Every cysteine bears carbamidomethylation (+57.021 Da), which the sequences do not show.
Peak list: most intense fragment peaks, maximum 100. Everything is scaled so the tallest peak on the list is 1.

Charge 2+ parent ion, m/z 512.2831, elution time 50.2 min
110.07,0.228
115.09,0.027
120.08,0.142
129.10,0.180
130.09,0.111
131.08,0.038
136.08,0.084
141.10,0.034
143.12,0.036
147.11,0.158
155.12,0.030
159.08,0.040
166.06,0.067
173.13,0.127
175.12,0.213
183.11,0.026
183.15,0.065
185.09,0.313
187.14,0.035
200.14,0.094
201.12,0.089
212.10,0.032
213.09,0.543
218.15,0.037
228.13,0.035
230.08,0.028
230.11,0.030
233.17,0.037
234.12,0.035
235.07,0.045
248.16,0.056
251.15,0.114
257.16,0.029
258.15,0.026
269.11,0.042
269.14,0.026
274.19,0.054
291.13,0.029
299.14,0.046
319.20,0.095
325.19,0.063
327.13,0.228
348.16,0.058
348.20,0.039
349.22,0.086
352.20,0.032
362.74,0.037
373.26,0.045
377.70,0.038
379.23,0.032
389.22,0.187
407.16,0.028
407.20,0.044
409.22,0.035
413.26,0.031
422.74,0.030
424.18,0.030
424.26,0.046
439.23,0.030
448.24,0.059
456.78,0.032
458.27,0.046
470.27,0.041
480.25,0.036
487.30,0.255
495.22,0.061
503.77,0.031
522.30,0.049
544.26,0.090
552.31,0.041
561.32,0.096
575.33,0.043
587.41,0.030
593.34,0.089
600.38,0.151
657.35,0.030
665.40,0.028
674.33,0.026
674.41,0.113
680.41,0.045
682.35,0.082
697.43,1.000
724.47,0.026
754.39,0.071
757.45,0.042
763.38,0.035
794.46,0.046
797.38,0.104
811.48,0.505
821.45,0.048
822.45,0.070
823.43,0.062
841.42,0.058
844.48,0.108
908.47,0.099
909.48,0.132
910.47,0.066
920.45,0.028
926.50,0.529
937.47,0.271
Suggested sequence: PDNPINVVR (0.99)
Mods: none; Formula: C44H74N14O14; Theoretical neutral mass: 1022.5509 Da; Precursor error: +0.7 ppm; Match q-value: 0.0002; Protein match: Nickel-dependent hydrogenase large subunit (GQ588_03000, A0A857DEJ3); Position in protein: 483-491; Protein's organism: Dehalobacter restrictus; Precursor neutral mass: 1022.552 Da
Fragment ions:
mz,ion
175.12,y1
274.19,y2
373.26,y3
487.30,y4
600.38,y5
697.43,y6
349.22,y6 2+
811.48,y7
926.50,y8
213.09,b2
327.13,b3
424.18,b4
257.16,y2-NH3
470.27,y4-NH3
680.41,y6-NH3
794.46,y7-NH3
909.48,y8-NH3
407.16,b4-NH3
185.09,a2
299.14,a3
503.77,p-NH3 2+
200.14,int IN-CO
212.10,int NP
228.13,int IN
230.08,int DN
325.19,int NPI
424.26,int PINV
439.23,int NPIN

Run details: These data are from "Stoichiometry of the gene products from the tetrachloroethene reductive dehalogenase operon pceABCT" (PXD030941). Origin (species): Dehalobacter restrictus. Protein digestion was performed with trypsin. Mass spectrometer: Orbitrap Exploris 480. Fragmentation method: HCD.